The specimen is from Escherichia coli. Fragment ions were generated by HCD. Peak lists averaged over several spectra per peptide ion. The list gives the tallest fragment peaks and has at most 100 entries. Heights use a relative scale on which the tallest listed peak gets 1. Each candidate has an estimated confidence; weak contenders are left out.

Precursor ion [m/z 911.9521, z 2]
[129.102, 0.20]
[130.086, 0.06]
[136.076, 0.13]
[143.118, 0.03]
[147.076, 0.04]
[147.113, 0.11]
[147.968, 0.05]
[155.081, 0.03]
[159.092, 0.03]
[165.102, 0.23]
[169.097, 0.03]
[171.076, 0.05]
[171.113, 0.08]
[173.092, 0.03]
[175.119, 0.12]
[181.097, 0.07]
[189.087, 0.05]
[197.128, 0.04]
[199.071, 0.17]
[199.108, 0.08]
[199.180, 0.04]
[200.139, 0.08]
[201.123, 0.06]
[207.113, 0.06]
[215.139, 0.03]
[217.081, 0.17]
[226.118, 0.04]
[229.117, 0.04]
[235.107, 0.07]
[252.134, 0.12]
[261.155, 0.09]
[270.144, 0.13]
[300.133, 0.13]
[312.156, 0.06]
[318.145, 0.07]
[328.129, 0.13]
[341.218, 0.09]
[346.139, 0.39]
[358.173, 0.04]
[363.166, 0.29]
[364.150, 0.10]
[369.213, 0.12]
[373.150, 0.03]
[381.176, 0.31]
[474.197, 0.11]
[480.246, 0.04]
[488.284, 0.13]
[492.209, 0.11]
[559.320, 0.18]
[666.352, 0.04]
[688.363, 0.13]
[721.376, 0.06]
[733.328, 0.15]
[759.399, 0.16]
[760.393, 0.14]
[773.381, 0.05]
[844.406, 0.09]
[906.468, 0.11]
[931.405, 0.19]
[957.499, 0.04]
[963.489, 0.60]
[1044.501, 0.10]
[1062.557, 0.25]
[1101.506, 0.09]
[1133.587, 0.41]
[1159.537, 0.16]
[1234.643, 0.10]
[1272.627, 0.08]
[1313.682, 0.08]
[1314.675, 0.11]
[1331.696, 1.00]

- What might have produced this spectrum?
  ESFQPTAVGFAEALNNK
Assignment confidence: high, 99%

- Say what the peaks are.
  129.102: y1-H2O, 130.086: y1-NH3, 143.118: int AV-CO, 147.113: y1, 155.081: int TA-H2O, 171.113: int AV, 173.092: int TA, 181.097: int PT-H2O, 189.087: a2, 199.071: b2-H2O, 199.108: int PT, 207.113: int SF-CO, 217.081: b2, 226.118: int QP, 235.107: int SF, 252.134: int PTA-H2O, 261.155: y2, 270.144: int PTA, 346.139: b3-H2O, 358.173: y3-NH3, 363.166: int SFQ, 364.150: b3, 369.213: int PTAV, 474.197: b4-H2O, 488.284: y4, 492.209: b4, 559.320: y5, 666.352: y13^2+, 688.363: y6, 721.376: y14-H2O^2+, 759.399: y7, 760.393: y7 M+1, 906.468: y8, 963.489: y9, 1062.557: y10, 1133.587: y11, 1234.643: y12, 1313.682: y13-H2O, 1314.675: y13-NH3, 1331.696: y13

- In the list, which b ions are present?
  b2, b3 and b4.

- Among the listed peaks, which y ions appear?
  y1, y2, y4, y5, y6, y7, y8, y9, y10, y11, y12 and y13.